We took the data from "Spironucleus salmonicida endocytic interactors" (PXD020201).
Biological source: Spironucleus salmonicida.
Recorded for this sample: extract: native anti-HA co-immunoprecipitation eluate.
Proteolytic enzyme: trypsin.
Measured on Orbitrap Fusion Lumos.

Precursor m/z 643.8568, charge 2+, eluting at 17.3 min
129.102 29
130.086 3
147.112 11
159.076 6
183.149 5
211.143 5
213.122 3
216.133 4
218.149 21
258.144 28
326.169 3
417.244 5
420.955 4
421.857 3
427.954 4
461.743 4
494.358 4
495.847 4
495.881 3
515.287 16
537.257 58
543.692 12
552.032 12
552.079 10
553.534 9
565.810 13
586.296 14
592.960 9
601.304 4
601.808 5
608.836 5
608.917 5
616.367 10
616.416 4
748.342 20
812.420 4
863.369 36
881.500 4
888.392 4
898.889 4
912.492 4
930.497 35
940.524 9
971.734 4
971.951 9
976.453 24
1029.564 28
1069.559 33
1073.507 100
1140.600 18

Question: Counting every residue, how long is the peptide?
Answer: It has 12 residues.

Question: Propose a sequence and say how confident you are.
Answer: TGVVGQRLEEAK
Certainty: 0.99

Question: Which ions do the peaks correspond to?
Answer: 129.102 -> y1-H2O; 130.086 -> y1-NH3; 147.112 -> y1; 159.076 -> b2; 218.149 -> y2; 258.144 -> b3; 515.287 -> y9^2; 912.492 -> y8-H2O; 930.497 -> y8; 940.524 -> b9; 1029.564 -> y9; 1069.559 -> b10; 1140.600 -> b11
Looks chimeric with: SKPLDTDDIER, charge 2, m/z 644.82; its peaks: 216.133 -> b2; 417.244 -> y3; 748.342 -> y6; 863.369 -> y7; 976.453 -> y8; 1073.507 -> y9